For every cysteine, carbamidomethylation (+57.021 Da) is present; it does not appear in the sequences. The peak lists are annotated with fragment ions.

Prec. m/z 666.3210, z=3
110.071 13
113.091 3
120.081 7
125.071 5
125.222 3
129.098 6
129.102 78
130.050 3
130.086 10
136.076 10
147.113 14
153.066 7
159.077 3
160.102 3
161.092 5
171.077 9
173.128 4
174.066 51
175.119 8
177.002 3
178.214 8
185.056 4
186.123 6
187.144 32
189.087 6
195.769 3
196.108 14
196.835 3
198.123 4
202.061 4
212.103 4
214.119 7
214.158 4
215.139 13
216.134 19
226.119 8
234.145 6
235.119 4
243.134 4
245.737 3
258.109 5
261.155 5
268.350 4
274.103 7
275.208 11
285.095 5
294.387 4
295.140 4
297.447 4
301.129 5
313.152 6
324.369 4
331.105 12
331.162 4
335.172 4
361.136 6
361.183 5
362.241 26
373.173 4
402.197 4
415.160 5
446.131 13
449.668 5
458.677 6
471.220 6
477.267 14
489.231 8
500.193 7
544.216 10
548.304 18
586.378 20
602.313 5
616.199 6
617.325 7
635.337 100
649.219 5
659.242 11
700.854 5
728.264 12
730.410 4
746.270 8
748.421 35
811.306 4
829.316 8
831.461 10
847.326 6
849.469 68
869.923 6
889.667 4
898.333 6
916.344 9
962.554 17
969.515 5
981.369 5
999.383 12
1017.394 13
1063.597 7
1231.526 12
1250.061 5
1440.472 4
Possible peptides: unknown

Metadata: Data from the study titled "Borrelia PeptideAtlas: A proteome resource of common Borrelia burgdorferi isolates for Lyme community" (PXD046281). Source organism: Borreliella burgdorferi. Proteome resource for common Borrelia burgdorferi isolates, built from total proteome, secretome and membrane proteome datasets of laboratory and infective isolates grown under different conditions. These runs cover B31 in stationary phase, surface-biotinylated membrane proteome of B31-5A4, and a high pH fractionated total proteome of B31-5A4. The sample: run type: fraction series; strain: B31-5A4; extract: total proteome, high pH reversed-phase fractionation; fraction: fraction 1.